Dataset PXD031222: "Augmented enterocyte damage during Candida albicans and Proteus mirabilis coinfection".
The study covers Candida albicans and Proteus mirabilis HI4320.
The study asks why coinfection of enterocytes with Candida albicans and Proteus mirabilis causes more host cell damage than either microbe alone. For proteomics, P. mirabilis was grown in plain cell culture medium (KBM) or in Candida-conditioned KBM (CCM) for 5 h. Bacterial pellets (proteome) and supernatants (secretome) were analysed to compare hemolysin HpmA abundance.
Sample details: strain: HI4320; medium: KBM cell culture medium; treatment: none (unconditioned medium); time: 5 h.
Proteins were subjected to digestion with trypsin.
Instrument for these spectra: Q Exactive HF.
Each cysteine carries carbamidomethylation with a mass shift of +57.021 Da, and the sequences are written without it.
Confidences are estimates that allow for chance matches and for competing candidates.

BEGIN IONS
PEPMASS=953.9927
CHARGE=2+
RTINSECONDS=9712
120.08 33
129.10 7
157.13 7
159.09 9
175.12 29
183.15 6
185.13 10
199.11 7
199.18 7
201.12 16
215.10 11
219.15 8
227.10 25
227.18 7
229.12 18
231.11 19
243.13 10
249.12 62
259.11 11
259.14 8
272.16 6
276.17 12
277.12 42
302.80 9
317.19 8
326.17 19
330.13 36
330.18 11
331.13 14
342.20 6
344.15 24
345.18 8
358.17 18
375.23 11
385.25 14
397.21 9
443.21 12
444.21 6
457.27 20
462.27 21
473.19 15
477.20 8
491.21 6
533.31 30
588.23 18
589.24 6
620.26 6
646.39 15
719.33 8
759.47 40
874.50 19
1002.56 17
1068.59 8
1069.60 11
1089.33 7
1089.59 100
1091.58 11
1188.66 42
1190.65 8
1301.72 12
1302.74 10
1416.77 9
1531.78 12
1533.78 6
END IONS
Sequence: EFVDDLVSQDLIASVTR
Confidence: 0.99
Modifications: none; Elemental formula: C83H135N21O30; Species: Proteus mirabilis; Neutral mass: 1905.971 Da; Order taken from the database: E1-F2, D5-L6
Annotated peaks:
- 120.08: immonium F
- 157.13: IA-28 internal
- 175.12: y1
- 185.13: IA internal
- 199.18: LI-28 internal
- 201.12: VT internal
- 215.10: VD internal
- 227.18: LI internal
- 229.12: DL internal
- 249.12: a2
- 259.11: b2-18
- 259.14: y2-17
- 272.16: IAS internal
- 276.17: y2
- 277.12: b2
- 330.13: VDD internal
- 331.13: SQD internal
- 342.20: DLI internal
- 344.15: DDL internal
- 358.17: b3-18
- 375.23: y3
- 385.25: LIAS internal
- 443.21: VDDL internal
- 444.21: SQDL internal
- 462.27: y4
- 477.20: FVDD internal
- 491.21: b4
- 533.31: y5
- 588.23: b5-18
- 646.39: y6
- 719.33: b6
- 759.47: y7
- 874.50: y8
- 1002.56: y9
- 1089.59: y10
- 1188.66: y11
- 1416.77: y13
- 1531.78: y14